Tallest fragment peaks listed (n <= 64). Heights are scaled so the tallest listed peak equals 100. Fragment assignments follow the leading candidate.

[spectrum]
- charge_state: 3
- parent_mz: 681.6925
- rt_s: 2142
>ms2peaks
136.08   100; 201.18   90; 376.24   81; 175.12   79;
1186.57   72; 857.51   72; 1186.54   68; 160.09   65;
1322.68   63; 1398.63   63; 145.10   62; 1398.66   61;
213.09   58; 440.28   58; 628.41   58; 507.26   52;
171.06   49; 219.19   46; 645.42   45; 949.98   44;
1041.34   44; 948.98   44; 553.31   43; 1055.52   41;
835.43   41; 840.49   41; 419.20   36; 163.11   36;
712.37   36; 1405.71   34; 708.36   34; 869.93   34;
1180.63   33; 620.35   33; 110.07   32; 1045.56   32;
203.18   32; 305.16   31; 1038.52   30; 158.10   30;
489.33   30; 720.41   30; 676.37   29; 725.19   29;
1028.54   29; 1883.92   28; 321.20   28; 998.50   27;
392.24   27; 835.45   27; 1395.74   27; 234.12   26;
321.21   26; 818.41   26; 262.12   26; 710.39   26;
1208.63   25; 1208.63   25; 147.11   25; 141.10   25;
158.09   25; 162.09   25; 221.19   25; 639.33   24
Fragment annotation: immonium Y 136.08; y1-17 158.09; y1 175.12; int(PD) 213.09; y2-17 305.16; b1 376.24; y3-17 419.20; b2 489.33; y4 507.26; y5 620.35; b3-17 628.41; b3 645.42; b10^2+ 712.37; y7-17 818.41; y7 835.43; b5-17 840.49; b5 857.51; y8 998.50; b7-17 1028.54; y9-17 1038.52; b7 1045.56; y9 1055.52; y10 1186.57; b8 1208.63; b9 1322.68; y12 1398.63; b10-18 1405.71
Possible identities:
#1 [iTRAQ8plex]-ALRPDMGYNTLANFR (confident, 99%)
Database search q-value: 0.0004
Precursor neutral mass: 2042.056 Da

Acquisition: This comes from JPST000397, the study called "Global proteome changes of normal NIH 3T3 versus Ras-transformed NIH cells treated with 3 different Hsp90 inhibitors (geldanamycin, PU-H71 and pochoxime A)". Sample: Mus musculus. Sample conditions: material: cultured fibroblast cells; time: 24 h treatment; medium: DMEM with 10% fetal bovine serum; mixed in run: normal NIH-3T3 and Ras-transformed NIH-3T3 cells treated with vehicle (DMSO), geldanamycin, PU-H71 or pochoxime A. Protease for the digest: trypsin. The instrument was TripleTOF 5600.